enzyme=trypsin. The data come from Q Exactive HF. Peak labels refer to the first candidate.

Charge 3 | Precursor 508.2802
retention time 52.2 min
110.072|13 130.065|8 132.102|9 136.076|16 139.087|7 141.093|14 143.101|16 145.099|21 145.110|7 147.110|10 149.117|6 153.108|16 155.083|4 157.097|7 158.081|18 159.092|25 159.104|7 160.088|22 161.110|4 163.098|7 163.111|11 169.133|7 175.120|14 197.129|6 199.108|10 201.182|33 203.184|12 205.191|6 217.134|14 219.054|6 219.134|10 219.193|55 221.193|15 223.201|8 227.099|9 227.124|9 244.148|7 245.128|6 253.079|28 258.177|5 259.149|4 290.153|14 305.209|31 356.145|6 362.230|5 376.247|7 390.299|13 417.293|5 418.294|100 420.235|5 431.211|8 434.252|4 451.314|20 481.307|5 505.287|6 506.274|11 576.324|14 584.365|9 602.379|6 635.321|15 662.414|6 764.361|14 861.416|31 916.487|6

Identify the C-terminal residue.
R = arginine.

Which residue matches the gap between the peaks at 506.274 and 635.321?
The separation is 129.047, consistent with glutamate (E) at residue mass 129.043.

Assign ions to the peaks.
y1 = 175.120; y2-NH3 = 245.128; internal PEE = 356.145; a1 = 390.299; b1 = 418.294; y7²⁺ = 431.211; y4 = 506.274; y5 = 635.321; b3 = 662.414; y6 = 764.361; y7 = 861.416

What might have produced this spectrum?
  [iTRAQ8plex]-IPFPEELMSR 99%